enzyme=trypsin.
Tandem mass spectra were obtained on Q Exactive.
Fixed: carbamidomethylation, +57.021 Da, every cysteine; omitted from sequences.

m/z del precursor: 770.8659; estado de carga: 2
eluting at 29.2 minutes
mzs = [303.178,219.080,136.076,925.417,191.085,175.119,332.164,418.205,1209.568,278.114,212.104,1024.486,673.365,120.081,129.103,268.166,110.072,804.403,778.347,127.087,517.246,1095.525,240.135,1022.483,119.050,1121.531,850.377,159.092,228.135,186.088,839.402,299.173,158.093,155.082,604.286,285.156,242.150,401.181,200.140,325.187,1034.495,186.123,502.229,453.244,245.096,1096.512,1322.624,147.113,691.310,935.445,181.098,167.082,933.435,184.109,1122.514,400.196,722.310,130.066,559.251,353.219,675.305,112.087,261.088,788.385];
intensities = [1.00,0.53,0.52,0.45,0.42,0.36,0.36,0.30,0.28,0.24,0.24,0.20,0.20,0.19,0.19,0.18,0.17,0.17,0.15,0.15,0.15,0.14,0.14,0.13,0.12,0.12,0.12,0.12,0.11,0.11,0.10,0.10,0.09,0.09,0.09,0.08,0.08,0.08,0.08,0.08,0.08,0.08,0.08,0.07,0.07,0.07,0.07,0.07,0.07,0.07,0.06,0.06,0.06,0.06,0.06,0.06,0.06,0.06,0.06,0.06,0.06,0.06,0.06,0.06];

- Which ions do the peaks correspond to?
  y_1 +R	175.119
y_3 +GA	303.178
y_4 +N[Deamidated]	418.205
y_5 +W	604.286
y_7 +SS	778.347
y_8 +F	925.417
y_9 +V	1024.486
y_10 +A	1095.525
y_11 +N	1209.568
b_2 +M[Oxidation]A	219.080
b_3 +I	332.164
b_5 +NA	517.246
y_1-NH3	158.093
y_4-H2O	400.196
y_4-NH3	401.181
b_2-CH4SO	155.082
b_3-CH4SO	268.166
b_5-CH4SO	453.244
a_2	191.085
internal-NA	186.088
internal-IN-CO	200.140
internal-IN	228.135
internal-NAV	285.156
internal-AIN	299.173
immonium R-NH3	112.087
immonium F	120.081
immonium W	159.092

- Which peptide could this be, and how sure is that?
  M[Oxidation]AINAVFSSWN[Deamidated]GAR
Reliability: 0.99
Not ruled out: nothing close

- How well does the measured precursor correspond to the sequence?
  Calc. m/z 770.8643, error +2.1 ppm.

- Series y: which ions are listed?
  y1, y3, y4, y5, y7, y8, y9, y10 and y11.

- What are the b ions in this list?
  b2, b3 and b5.

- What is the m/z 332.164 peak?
  Identity of m/z 332.164: b_3 - the first 3 residues (MAI), charge 1+.